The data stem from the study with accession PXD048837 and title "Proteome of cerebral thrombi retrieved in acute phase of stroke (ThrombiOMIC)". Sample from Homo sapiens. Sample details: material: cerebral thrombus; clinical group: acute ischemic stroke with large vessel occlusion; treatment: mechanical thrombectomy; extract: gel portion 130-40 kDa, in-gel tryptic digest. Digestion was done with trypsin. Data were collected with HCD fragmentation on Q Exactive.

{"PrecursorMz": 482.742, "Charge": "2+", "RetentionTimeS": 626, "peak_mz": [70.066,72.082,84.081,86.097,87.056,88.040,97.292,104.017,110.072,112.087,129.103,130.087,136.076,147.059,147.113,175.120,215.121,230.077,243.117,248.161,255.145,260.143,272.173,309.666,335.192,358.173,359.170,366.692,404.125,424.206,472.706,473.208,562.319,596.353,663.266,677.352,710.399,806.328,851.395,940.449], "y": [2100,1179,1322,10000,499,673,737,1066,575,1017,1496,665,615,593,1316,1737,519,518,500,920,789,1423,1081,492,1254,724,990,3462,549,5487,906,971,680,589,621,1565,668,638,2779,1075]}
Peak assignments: 147.113 = y1; 248.161 = y2; 335.192 = y3; 562.319 = y5; 677.352 = y6; 851.395 = y7; 129.103 = y1-H2O; 130.087 = y1-NH3; 260.143 = a2; 404.125 = int. C[+71.0371]DN; 84.081 = Imm-K-NH3; 86.097 = Imm-L/I; 87.056 = Imm-N; 88.040 = Imm-D
Candidates, best first:
1) LC[+71.0371]DNLSTK (near certain)
Modifications: propionamide on C2; Molecular formula: C39H69N11O15S; Theoretical neutral mass: 963.4695 Da; Share of listed intensity explained: 46%; Cleavages seen: 6 of 7; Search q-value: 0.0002